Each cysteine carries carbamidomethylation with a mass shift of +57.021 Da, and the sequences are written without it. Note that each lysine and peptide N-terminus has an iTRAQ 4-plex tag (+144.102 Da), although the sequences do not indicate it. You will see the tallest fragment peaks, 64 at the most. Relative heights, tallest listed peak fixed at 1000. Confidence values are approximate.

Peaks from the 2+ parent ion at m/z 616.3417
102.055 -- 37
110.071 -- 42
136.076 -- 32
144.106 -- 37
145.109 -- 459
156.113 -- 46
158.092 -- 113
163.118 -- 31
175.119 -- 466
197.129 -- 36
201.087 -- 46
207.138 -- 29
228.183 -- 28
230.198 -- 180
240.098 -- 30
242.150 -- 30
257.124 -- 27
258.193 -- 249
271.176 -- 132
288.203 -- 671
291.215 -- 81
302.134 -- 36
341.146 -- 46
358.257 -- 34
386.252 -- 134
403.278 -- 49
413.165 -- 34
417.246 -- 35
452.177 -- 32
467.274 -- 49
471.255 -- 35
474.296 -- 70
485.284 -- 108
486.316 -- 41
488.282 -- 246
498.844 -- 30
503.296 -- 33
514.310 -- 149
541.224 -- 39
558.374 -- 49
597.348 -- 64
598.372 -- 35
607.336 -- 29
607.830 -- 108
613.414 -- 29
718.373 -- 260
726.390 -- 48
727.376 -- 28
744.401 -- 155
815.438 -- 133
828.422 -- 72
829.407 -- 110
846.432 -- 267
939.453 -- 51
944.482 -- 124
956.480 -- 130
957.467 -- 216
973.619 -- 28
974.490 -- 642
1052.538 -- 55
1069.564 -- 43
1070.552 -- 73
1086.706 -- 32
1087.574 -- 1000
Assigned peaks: 175.119 is y1 +R, 288.203 is y2 +L, 417.246 is y3 +E, 488.282 is y4 +A, 718.373 is y6 +TE, 846.432 is y7 +Q, 974.490 is y8 +Q, 258.193 is b1 +L, 386.252 is b2 +Q, 514.310 is b3 +Q, 744.401 is b5 +TE, 815.438 is b6 +A, 944.482 is b7 +E, 158.092 is y1-17, 271.176 is y2-17, 471.255 is y4-17, 828.422 is y7-18, 829.407 is y7-17, 956.480 is y8-18, 957.467 is y8-17, 597.348 is b4-18, 726.390 is b5-18, 727.376 is b5-17, 230.198 is a1, 358.257 is a2, 486.316 is a3, 607.336 is prec-18^2, 607.830 is prec-17^2, 201.087 is internal-EA, 257.124 is internal-QQ, 302.134 is internal-TEA, 102.055 is imm(E), 145.109 is cleaved tag
Best hit: LQQTEAELR
Conf.: firm, 99%
Next best: none
Modified residues: only the fixed ones | Chemical formula: C49[13C]3H90N15[15N]O18 | Calculated mass: 1230.6690 Da | Error: -0.1 ppm | Explained intensity: 70% | Source protein: Valine--tRNA ligase (Vars1, Q9Z1Q9) | Organism: Mus musculus | Stretches of unproven order: T4-E5

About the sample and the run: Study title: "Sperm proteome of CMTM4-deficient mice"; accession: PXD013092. The specimen is from Mus musculus. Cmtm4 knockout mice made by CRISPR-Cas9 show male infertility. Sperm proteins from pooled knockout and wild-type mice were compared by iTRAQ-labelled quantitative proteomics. Experimental condition: material: sperm; itraq mix: Cmtm4 knockout and wild type. The peptides result from digestion with trypsin. Measured on Q Exactive.